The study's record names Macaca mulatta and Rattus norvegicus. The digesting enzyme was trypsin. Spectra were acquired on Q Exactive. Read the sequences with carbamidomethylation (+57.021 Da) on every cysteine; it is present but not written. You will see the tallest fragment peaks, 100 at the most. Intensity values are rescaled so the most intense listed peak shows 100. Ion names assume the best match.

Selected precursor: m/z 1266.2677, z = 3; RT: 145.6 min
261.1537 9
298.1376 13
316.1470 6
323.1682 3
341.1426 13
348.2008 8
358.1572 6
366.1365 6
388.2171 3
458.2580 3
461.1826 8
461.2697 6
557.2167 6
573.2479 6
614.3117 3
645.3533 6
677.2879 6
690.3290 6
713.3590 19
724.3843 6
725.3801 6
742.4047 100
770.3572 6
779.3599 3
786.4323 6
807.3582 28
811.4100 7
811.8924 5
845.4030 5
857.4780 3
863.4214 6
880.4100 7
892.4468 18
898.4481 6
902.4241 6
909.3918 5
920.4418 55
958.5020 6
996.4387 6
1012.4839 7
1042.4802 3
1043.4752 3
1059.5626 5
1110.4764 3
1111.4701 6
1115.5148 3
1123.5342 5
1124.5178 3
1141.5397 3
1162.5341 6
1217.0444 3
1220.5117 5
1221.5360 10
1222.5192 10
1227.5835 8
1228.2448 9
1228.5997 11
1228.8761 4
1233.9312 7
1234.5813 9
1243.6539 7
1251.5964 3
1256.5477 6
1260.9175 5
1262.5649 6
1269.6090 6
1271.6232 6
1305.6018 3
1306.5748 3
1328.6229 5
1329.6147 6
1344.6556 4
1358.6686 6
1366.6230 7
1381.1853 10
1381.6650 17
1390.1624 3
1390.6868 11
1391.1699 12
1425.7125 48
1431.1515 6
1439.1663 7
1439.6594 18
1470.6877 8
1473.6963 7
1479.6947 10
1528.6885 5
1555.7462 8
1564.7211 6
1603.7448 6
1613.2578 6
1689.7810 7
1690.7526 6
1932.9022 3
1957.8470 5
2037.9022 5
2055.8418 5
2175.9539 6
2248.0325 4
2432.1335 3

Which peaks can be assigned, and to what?
y7: 742.40
b8: 920.44
b7: 807.36
y26^2+ isotope: 1439.66
a8: 892.45
y25-H2O^2+: 1381.67
y13: 1479.69
y2: 261.15
internal-PHI: 348.20
y28-NH3^2+: 1555.75
y26^2+: 1439.17
y12: 1366.62
b15: 1689.78
y15^2+: 811.41
b13: 1473.70
b11: 1243.65
y10-H3PO4: 1012.48
y9: 996.44
b5: 573.25
y6: 645.35
y4: 461.27
b12: 1358.67
y7-NH3: 725.38
b3: 358.16
b23-NH3^2+: 1271.62
b19: 2175.95
y7-H2O: 724.38
y29-H2O^2+: 1603.74
b8-H2O: 902.42
y21^2+: 1162.53
y9-H3PO4: 898.45
y11-H2O: 1220.51
y8: 909.39
b15^2+: 845.40
b14-NH3^2+: 779.36
y26-H3PO4^2+: 1390.16
b20-NH3^2+: 1115.51
y10: 1110.48

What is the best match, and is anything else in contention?
IEDSQPHIPLIDDTDLEEDAALKQNSS[+79.9663]PPSSLNK, 95%

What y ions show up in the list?
y2, y4, y6, y7, y8, y9, y10, y12, y13, y15, y21 and y26.

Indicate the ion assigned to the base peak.
The m/z 742.4047 peak is y7, meaning the last 7 residues (PPSSLNK), charge 1+.

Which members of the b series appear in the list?
b3, b5, b7, b8, b11, b12, b13, b15 and b19.

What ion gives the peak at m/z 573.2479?
The identity of the m/z 573.2479 peak is b5: the first 5 residues (IEDSQ), charge 1+.